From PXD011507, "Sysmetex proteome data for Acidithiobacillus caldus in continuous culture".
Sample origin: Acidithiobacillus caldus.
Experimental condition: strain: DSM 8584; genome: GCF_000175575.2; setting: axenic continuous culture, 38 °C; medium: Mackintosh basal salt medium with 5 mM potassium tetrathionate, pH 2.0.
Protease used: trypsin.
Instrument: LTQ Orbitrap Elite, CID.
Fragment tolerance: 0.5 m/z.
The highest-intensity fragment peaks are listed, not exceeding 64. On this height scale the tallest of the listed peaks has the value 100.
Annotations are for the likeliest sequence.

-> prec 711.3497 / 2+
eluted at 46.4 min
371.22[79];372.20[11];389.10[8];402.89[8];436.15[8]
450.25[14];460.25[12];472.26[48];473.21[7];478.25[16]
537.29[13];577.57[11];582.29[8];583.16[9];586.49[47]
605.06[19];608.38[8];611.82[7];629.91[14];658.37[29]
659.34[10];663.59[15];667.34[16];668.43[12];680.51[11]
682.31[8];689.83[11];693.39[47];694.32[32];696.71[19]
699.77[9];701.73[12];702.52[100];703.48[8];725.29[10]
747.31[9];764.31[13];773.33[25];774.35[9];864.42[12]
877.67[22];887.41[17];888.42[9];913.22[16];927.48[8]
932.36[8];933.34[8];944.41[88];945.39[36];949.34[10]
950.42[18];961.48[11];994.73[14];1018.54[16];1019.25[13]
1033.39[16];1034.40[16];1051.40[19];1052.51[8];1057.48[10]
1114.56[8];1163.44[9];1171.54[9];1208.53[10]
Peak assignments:
371.22 → y3
372.20 → y3 13C
450.25 → a5
460.25 → b5-H2O
472.26 → y4
473.21 → y4 13C
478.25 → b5
586.49 → y11++
629.91 → y12++
658.37 → y5
659.34 → y5 13C
702.52 → precursor-H2O++
747.31 → b8-NH3
764.31 → b8
773.33 → y6
774.35 → y6 13C
887.41 → y7
888.42 → y7 13C
932.36 → b9-H2O
933.34 → b9-NH3
944.41 → y8
945.39 → y8 13C
950.42 → b9
1033.39 → b10-H2O
1051.40 → b10
1052.51 → b10 13C
1057.48 → y9
1114.56 → y10
1171.54 → y11
Possible sequences:
1. YSGGLGNDWTPVR - very strong
Molecular formula: C63H92N18O20
Mass error: +8.0 ppm
Share of listed intensity explained: 60%
Order not fixed by the main ion series: P11-R13